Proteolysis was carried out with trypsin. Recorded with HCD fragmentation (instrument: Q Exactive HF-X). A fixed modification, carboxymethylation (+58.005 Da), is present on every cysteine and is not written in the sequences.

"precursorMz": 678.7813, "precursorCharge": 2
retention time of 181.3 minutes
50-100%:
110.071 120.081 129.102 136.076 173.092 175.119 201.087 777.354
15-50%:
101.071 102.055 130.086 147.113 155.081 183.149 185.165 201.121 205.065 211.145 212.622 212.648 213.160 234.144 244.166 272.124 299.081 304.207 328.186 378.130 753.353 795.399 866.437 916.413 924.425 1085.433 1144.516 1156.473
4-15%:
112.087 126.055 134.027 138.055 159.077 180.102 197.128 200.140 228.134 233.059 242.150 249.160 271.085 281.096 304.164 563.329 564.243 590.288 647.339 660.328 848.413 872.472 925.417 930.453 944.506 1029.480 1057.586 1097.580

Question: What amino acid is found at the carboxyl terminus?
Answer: Arginine, i.e. R.

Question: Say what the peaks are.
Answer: 102.06 (immonium E), 112.09 (immonium R-NH3), 120.08 (immonium F), 173.09 (a2), 175.12 (y1), 201.09 (b2), 272.12 (b3), 304.16 (y2), 564.24 (y4), 777.35 (y6), 924.43 (y7), 1085.43 (y8), 1156.47 (y9)

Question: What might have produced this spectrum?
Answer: AEACFVNCVER - 99%

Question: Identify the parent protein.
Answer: Mitochondrial import inner membrane translocase subunit Tim8 A (Timm8a1, Q9WVA2, Mus musculus), residues 59 to 69 (shared; other genes: 1).

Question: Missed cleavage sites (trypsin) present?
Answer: Zero.

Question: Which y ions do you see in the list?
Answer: y1, y2, y4, y6, y7, y8 and y9.

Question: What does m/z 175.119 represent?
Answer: The signal at m/z 175.119 corresponds to y1, namely the last residue (R), charge 1+.